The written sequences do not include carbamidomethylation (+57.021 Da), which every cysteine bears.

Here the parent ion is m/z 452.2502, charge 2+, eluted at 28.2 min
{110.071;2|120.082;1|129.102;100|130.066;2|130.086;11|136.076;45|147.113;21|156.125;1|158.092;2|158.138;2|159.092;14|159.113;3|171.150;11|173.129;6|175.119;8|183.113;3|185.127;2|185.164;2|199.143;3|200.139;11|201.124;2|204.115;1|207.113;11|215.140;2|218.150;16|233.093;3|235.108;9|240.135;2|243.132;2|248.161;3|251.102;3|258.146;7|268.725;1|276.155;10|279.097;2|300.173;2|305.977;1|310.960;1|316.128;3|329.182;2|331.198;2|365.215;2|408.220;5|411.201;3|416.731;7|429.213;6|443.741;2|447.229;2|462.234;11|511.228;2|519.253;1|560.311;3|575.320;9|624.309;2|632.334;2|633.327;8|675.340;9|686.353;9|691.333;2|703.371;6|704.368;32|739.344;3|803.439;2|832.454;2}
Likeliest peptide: AKELWEK
Match confidence: very strong
Molecular formula: C42H66N10O12 | Calculated mass: 902.4862 Da | Precursor error: -0.4 ppm | Backbone bonds with an ion: 6 of 6 | From protein: Peroxiredoxin-like 2A (PRXL2A, Q9BRX8) | Species: Homo sapiens | Neutral mass: 902.486 Da | Order not shown by the fragments: none
Ion assignments:
{110.071;2 = unassigned|120.082;1 = unassigned|129.102;100 = y1-18|130.066;2 = unassigned|130.086;11 = y1-17|136.076;45 = unassigned|147.113;21 = y1|156.125;1 = unassigned|158.092;2 = unassigned|158.138;2 = unassigned|159.092;14 = imm(W)|159.113;3 = unassigned|171.150;11 = unassigned|173.129;6 = unassigned|175.119;8 = unassigned|183.113;3 = b2-17|185.127;2 = unassigned|185.164;2 = unassigned|199.143;3 = unassigned|200.139;11 = b2|201.124;2 = unassigned|204.115;1 = unassigned|207.113;11 = unassigned|215.140;2 = unassigned|218.150;16 = unassigned|233.093;3 = unassigned|235.108;9 = unassigned|240.135;2 = unassigned|243.132;2 = unassigned|248.161;3 = unassigned|251.102;3 = unassigned|258.146;7 = y2-18|268.725;1 = unassigned|276.155;10 = y2|279.097;2 = unassigned|300.173;2 = unassigned|305.977;1 = unassigned|310.960;1 = unassigned|316.128;3 = unassigned|329.182;2 = b3|331.198;2 = unassigned|365.215;2 = unassigned|408.220;5 = y6-17^2+|411.201;3 = internal ELW-18|416.731;7 = y6^2+|429.213;6 = internal ELW|443.741;2 = parent-17^2+|447.229;2 = unassigned|462.234;11 = y3|511.228;2 = unassigned|519.253;1 = unassigned|560.311;3 = unassigned|575.320;9 = y4|624.309;2 = unassigned|632.334;2 = unassigned|633.327;8 = unassigned|675.340;9 = unassigned|686.353;9 = y5-18|691.333;2 = unassigned|703.371;6 = unassigned|704.368;32 = y5|739.344;3 = unassigned|803.439;2 = unassigned|832.454;2 = y6}

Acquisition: Taxon: Homo sapiens. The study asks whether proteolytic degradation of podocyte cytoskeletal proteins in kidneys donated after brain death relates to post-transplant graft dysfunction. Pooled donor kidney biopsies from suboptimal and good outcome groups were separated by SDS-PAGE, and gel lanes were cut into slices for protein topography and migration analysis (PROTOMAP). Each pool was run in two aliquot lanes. Sample details: run type: fraction series; material: kidney cortex biopsy, pooled; fraction: gel slice 20. The digestion used trypsin. Instrument: Q Exactive HF.